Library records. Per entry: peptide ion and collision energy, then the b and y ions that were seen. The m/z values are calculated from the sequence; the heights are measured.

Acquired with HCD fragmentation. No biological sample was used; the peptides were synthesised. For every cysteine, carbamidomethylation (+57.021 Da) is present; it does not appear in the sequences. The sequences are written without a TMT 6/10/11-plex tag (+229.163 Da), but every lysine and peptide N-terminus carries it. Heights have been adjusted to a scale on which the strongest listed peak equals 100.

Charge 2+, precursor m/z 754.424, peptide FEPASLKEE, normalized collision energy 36
148.060	1	y1
377.239	45	b1
501.787	3	y7^2
506.281	100	b2
603.334	6	b3
616.376	27	b7^2
634.361	21	y3
674.371	12	b4
680.897	37	b8^2
747.445	12	y4
761.403	13	b5
834.477	16	y5
874.487	10	b6
905.514	5	y6
1002.567	81	y7
1131.609	17	y8

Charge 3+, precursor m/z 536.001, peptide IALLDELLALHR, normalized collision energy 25
175.119	10	y1
248.653	11	y4^2
305.195	34	y5^2
312.178	18	y2
361.737	15	y6^2
425.262	35	y3
496.299	97	y4
527.375	26	b3
540.314	12	y9^2
609.383	87	y5
640.460	32	b4
755.486	30	b5
884.529	100	b6
997.613	39	b7

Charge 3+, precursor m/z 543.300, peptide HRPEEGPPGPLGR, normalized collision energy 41
175.119	33	y1
221.642	2	y4^2
232.140	7	y2
262.169	8	b2^2
298.679	7	y6^2
310.695	1	b3^2
345.224	2	y3
347.206	12	y7^2
367.229	10	b1
375.216	16	b4^2
375.716	5	y8^2
439.738	17	b5^2
440.238	7	y9^2
442.277	12	y4
468.248	41	b6^2
499.299	23	y5
516.775	41	b7^2
523.330	4	b2
553.285	1	y11^2
565.301	13	b8^2
593.812	100	b9^2
596.352	81	y6
631.336	6	y12^2
642.338	7	b10^2
693.404	20	y7
698.880	6	b11^2
727.391	11	b12^2
749.426	3	b4
750.426	37	y8
878.468	4	b5
879.468	15	y9
935.490	9	b6
1008.511	3	y10
1105.564	36	y11
1186.617	5	b9

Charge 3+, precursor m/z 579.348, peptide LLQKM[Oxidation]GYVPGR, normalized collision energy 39
175.119	100	y1
232.140	9	y2
329.193	95	y3
343.254	83	b1
428.262	24	y4
456.338	48	b2
471.331	52	b4^2
573.359	19	b6^2
584.397	31	b3
591.325	9	y5
648.346	48	y6
654.891	17	b7^2
697.395	9	y10^2
704.425	7	b8^2
781.462	9	b10^2

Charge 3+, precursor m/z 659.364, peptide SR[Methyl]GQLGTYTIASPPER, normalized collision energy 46
175.119	100	y1
244.163	6	b2^2
249.637	8	y4^2
272.674	5	b3^2
304.162	6	y2
317.202	11	b1
336.703	13	b4^2
393.245	5	b5^2
401.214	31	y3
421.756	26	b6^2
472.280	53	b7^2
487.319	4	b2
498.267	71	y4
544.340	4	b3
553.811	46	b8^2
585.299	40	y5
604.335	44	b9^2
656.336	65	y6
660.877	5	b10^2
672.399	5	b4
696.396	3	b11^2
769.420	24	y7
785.483	2	b5
842.505	8	b6
870.468	20	y8
943.552	12	b7
1033.531	7	y9
1106.616	3	b8
1134.579	3	y10
1191.600	6	y11
1207.663	6	b9
1304.684	2	y12

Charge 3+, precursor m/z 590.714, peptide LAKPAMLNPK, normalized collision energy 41
237.168	3	y2^2
343.254	28	b1
376.276	53	y1
386.278	23	b3^2
414.291	23	b2
470.323	31	b5^2
473.328	100	y2
535.843	23	b6^2
587.371	17	y3
592.385	11	b7^2
649.407	18	b8^2
700.456	11	y4
714.444	8	y9^2
771.549	9	b3
831.496	5	y5
939.639	5	b5
999.586	20	y7
1070.680	6	b6
1297.807	6	b8

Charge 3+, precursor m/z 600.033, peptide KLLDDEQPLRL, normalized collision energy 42
132.102	2	y1
288.203	7	y2
294.218	29	b1^2
350.760	29	b2^2
401.287	2	y3
407.302	21	b3^2
464.815	51	b4^2
498.340	20	y4
522.329	100	b5^2
586.850	57	b6^2
587.428	3	b1
626.398	16	y5
650.879	53	b7^2
699.406	2	b8^2
700.512	1	b2
755.441	34	y6
755.948	7	b9^2
870.468	20	y7
985.495	13	y8
1043.650	3	b5
1098.579	9	y9
1172.693	3	b6
1211.663	6	y10
1300.751	1	b7

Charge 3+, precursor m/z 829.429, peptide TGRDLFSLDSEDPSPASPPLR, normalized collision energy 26
175.119	3	y1
330.187	6	b4^2
369.219	5	y7^2
386.729	1	b5^2
461.261	4	y9^2
482.309	6	y4
503.780	1	b7^2
518.775	1	y10^2
544.340	1	b3
560.322	3	b8^2
569.341	3	y5
617.835	32	b9^2
640.378	1	y6
661.351	2	b10^2
725.872	8	b11^2
737.430	9	y7
783.386	100	b12^2
784.384	22	y15^2
824.462	7	y8
831.912	2	b13^2
875.428	7	b14^2
921.515	54	y9
959.473	2	b16^2
1002.989	5	b17^2
1036.542	4	y10
1119.636	1	b8
1156.584	2	b20^2
1165.585	5	y11
1252.617	8	y12
1367.644	1	y13
1565.765	3	b12